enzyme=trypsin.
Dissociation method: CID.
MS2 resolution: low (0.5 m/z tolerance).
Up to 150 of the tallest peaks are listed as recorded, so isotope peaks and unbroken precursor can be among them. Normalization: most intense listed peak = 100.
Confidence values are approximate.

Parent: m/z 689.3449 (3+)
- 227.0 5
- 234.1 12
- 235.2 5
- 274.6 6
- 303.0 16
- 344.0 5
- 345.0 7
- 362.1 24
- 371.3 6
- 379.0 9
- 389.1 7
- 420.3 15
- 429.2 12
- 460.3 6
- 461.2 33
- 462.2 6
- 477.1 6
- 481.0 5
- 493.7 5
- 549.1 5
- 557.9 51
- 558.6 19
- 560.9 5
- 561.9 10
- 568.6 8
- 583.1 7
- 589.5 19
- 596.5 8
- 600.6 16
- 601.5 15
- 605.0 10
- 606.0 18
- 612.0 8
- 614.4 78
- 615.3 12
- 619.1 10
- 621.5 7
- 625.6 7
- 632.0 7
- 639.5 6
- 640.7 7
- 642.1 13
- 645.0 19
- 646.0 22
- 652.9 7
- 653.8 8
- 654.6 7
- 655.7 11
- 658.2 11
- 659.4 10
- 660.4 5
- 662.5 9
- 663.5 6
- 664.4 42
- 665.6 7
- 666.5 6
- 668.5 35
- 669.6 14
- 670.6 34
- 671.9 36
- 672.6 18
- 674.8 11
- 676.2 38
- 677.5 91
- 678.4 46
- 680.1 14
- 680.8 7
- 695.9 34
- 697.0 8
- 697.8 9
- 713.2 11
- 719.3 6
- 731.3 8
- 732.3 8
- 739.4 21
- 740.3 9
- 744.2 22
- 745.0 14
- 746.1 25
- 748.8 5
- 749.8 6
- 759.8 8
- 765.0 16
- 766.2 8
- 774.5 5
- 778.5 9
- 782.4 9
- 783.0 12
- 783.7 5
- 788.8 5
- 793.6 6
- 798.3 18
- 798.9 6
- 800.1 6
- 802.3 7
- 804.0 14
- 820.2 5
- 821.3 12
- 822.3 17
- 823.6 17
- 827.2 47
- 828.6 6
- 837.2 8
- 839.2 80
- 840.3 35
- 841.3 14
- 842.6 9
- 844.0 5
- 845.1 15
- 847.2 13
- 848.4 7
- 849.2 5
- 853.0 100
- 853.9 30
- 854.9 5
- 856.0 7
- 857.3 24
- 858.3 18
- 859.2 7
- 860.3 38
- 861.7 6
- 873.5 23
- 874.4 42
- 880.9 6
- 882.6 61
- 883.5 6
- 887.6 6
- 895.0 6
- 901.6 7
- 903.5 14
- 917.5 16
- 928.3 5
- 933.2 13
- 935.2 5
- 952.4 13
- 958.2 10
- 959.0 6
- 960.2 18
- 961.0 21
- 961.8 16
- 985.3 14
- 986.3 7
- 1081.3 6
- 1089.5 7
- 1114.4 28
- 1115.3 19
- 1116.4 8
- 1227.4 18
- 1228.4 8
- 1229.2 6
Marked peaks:
- 234.1: y2 +SK
- 362.1: y3 +Q
- 461.2: y4 +V
- 676.2: y6 +SQ
- 839.2: y7 +Y
- 952.4: y8 +I
- 1081.3: y9 +E
- 782.4: y13^2
- 847.2: y14^2 +E
- 882.6: y15^2 +A
- 303.0: b2 +[Carbamidomethyl]-NM
- 744.2: b6
- 857.3: b7 +I
- 985.3: b8 +Q
- 1114.4: b9 +E
- 557.9: b9^2
- 1227.4: b10 +I
- 614.4: b10^2
- 695.9: b11^2 +Y
- 739.4: b12^2 +S
- 853.0: b14^2 +QV
- 658.2: y6-H2O
- 821.3: y7-H2O
- 822.3: y7-NH3
- 462.2: y4 13C
- 745.0: b6 13C
- 840.3: y7 13C
- 986.3: b8 13C
- 1115.3: b9 13C
- 1228.4: b10 13C
Interpretation: [Carbamidomethyl]-NMAEQIIQEIYSQVQSK (uncertain) / NM[Carbamidomethyl]AEQIIQEIYSQVQSK (outside chance)
These differ only in where the modification sits.